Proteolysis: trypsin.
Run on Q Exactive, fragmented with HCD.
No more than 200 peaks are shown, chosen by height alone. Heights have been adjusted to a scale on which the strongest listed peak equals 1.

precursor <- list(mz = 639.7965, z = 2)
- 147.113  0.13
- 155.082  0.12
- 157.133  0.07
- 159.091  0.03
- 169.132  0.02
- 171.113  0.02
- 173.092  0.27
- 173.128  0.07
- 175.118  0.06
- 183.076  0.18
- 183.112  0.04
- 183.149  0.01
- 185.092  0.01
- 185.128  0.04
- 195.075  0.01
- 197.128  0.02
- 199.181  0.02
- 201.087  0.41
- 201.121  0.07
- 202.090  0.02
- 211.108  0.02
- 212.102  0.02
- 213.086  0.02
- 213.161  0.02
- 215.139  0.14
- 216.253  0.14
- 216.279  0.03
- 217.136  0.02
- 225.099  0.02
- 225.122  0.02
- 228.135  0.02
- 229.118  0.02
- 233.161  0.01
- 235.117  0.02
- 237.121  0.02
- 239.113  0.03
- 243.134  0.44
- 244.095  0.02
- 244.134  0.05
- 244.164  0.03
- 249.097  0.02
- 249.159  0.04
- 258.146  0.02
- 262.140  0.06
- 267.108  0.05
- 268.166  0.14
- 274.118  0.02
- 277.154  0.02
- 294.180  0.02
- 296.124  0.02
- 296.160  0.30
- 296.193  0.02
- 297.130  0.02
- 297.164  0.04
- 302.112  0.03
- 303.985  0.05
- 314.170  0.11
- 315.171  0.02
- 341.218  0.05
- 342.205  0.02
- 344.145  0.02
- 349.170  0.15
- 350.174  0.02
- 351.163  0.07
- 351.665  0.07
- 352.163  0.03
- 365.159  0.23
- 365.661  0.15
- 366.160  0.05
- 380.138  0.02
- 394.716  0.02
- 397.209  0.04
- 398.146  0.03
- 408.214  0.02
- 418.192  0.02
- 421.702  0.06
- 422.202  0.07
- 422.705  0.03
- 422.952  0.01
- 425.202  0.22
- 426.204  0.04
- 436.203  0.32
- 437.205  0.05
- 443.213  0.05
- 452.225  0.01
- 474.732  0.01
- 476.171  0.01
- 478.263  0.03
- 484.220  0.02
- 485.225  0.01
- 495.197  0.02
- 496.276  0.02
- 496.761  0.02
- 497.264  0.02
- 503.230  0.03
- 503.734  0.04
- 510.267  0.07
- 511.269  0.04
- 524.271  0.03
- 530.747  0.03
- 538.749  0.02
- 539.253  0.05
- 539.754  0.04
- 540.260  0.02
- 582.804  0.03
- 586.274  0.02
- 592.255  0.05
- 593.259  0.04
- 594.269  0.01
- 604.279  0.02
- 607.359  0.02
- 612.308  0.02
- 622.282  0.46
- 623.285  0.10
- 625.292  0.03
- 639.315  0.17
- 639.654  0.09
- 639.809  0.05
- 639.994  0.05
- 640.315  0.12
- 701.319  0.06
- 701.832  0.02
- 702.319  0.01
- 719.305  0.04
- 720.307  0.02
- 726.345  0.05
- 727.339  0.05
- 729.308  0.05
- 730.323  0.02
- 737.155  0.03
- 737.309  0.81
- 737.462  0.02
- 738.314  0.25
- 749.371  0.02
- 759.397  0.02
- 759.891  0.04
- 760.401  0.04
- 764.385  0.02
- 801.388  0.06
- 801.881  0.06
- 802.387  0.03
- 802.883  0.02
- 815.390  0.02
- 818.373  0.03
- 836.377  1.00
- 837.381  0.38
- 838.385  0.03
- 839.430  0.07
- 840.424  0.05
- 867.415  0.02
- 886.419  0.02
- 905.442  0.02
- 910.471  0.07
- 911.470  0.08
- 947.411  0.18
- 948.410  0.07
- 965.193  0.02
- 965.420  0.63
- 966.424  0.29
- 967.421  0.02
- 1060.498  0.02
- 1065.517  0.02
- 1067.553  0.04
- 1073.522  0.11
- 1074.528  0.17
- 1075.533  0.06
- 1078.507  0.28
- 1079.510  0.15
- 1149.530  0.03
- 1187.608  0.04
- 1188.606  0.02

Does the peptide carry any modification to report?
Negative.

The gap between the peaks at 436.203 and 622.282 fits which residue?
The separation is 186.079, consistent with tryptophan (W) at residue mass 186.079.

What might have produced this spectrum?
EALEVDWSSDK (confident)

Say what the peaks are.
  147.113 y(1)+
  157.133 internal AL-CO
  159.091 Imm-W
  173.092 a(2)+
  183.076 b(2)-H2O+
  185.128 internal AL
  201.087 b(2)+
  202.090 b(2)+ iso1
  211.108 internal EV-H2O
  215.139 internal LE-CO
  225.122 internal LE-H2O
  229.118 internal EV
  243.134 internal LE
  262.140 y(2)+
  274.118 internal WS
  296.160 b(3)-H2O+
  297.164 b(3)-H2O+ iso1
  302.112 internal DW
  314.170 b(3)+
  315.171 b(3)+ iso1
  342.205 internal LEV
  344.145 internal EVD
  349.170 y(3)+
  350.174 y(3)+ iso1
  418.192 y(4)-H2O+
  425.202 b(4)-H2O+
  426.204 b(4)-H2O+ iso1
  436.203 y(4)+
  437.205 y(4)+ iso1
  443.213 b(4)+
  524.271 b(5)-H2O+
  530.747 y(9)-H2O++
  622.282 y(5)+
  623.285 y(5)+ iso1
  719.305 y(6)-H2O+
  720.307 y(6)-H2O+ iso1
  737.309 y(6)+
  738.314 y(6)+ iso1
  818.373 y(7)-H2O+
  836.377 y(7)+
  837.381 y(7)+ iso1
  838.385 y(7)+ iso2
  947.411 y(8)-H2O+
  948.410 y(8)-H2O+ iso1
  965.420 y(8)+
  966.424 y(8)+ iso1
  967.421 y(8)+ iso2
  1060.498 y(9)-H2O+
  1078.507 y(9)+
  1079.510 y(9)+ iso1
Likely co-fragmented peptide: HEMPPHIYAITDTAYR [z=3] - y(1)+ 175.118, b(2)+ 267.108, b(3)+ 398.146, b(4)+ 495.197, y(4)+ 510.267, b(5)+ 592.255, y(5)+ 625.292, y(6)+ 726.345, b(6)+ 729.308, y(7)+ 839.430, y(9)+ 1073.522